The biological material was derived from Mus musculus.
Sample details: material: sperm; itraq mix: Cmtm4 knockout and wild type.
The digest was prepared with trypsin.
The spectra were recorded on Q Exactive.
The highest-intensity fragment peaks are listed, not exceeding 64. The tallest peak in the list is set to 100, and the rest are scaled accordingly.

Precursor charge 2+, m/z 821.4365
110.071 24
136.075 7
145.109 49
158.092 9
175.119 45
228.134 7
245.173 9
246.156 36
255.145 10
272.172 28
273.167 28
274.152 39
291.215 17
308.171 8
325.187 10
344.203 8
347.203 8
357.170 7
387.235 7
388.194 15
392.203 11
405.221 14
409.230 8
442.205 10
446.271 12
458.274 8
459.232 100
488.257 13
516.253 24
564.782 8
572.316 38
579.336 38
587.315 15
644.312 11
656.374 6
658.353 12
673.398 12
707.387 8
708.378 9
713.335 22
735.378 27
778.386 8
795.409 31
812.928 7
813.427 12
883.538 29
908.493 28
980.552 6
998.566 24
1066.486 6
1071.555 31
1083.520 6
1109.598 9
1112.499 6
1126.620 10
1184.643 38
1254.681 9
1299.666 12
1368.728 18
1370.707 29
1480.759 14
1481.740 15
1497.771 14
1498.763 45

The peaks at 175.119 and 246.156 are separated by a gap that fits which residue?
For a gap of 71.037, the match is alanine (A), with residue mass 71.037.

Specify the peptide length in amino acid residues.
A total of 13 residues.

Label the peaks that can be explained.
y1 (175.119), y2 (246.156), y3 (347.203), y4 (446.271), y6 (673.398), y8 (883.538), y9 (998.566), y10 (1126.620), y11 (1254.681), y12 (1368.728), b1 (274.152), b2 (388.194), b3 (516.253), b4 (644.312), b8 (1083.520), y1-NH3 (158.092), y6-NH3 (656.374), y9-H2O (980.552), y10-NH3 (1109.598), b8-NH3 (1066.486), a3 (488.257), prec-NH3++ (812.928), int(PIN) (325.187), intact tag (145.109), prec-NH3++ M+1 (813.427)

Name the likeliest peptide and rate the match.
(+144.10)-ENQQS(+27.99)PINIVTAR
Match confidence: 0.85

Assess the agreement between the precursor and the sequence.
Calculated m/z: 821.4375; error: -1.2 ppm.